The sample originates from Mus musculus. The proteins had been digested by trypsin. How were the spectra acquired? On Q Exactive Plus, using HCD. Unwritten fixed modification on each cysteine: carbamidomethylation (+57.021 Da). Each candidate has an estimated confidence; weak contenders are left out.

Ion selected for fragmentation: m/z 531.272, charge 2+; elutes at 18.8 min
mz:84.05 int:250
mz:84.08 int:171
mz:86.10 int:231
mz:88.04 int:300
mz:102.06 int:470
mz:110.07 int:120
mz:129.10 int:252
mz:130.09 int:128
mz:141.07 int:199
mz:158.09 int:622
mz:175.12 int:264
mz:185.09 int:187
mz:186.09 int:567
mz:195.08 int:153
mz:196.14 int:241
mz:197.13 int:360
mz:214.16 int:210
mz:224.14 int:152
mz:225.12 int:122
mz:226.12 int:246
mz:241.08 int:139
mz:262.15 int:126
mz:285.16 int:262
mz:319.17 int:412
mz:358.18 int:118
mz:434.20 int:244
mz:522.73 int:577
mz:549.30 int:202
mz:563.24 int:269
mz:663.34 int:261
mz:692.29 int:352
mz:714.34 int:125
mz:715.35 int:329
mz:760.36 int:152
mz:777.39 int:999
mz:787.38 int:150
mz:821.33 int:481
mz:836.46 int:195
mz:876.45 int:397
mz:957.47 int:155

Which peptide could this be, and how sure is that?
NAVNNSTVSR
Est. probability: 99%
Other candidates: none

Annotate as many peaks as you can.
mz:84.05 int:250 ?
mz:84.08 int:171 ?
mz:86.10 int:231 ?
mz:88.04 int:300 ?
mz:102.06 int:470 ?
mz:110.07 int:120 ?
mz:129.10 int:252 ?
mz:130.09 int:128 ?
mz:141.07 int:199 ?
mz:158.09 int:622 a2
mz:175.12 int:264 y1
mz:185.09 int:187 ?
mz:186.09 int:567 b2
mz:195.08 int:153 ?
mz:196.14 int:241 ?
mz:197.13 int:360 ?
mz:214.16 int:210 ?
mz:224.14 int:152 ?
mz:225.12 int:122 ?
mz:226.12 int:246 ?
mz:241.08 int:139 ?
mz:262.15 int:126 y2
mz:285.16 int:262 b3
mz:319.17 int:412 ?
mz:358.18 int:118 ?
mz:434.20 int:244 ?
mz:522.73 int:577 ?
mz:549.30 int:202 y5
mz:563.24 int:269 ?
mz:663.34 int:261 y6
mz:692.29 int:352 ?
mz:714.34 int:125 ?
mz:715.35 int:329 ?
mz:760.36 int:152 y7-NH3
mz:777.39 int:999 y7
mz:787.38 int:150 ?
mz:821.33 int:481 ?
mz:836.46 int:195 ?
mz:876.45 int:397 y8
mz:957.47 int:155 ?